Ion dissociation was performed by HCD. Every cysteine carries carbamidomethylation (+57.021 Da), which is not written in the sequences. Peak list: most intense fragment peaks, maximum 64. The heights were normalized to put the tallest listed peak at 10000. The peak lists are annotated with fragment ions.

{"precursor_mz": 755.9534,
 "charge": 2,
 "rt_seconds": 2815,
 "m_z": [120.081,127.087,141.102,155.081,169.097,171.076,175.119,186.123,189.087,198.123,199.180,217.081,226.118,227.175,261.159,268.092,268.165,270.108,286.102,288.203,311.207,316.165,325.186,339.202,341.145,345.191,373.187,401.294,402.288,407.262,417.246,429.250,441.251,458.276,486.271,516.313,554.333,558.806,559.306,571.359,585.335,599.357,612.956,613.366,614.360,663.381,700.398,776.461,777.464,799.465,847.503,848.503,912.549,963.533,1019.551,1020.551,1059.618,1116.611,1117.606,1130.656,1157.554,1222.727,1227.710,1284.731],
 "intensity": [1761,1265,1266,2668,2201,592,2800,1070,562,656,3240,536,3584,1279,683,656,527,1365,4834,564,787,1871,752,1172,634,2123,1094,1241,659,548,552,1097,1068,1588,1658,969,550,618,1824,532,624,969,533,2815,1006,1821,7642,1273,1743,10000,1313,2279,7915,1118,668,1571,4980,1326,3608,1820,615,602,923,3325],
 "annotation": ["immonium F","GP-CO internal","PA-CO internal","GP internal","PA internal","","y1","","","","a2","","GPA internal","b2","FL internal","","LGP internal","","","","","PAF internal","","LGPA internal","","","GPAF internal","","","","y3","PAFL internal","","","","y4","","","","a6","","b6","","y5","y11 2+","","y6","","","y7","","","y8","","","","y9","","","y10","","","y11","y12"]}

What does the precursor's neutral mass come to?
The value is 1509.892 Da, the product of (m/z − 1.00728) and 2.

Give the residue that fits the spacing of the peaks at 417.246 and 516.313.
It works out to 99.067, which fits valine (V) (residue mass 99.068).

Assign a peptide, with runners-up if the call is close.
LLGPAFLVSPVLER
Confidence: high
Next best: none in contention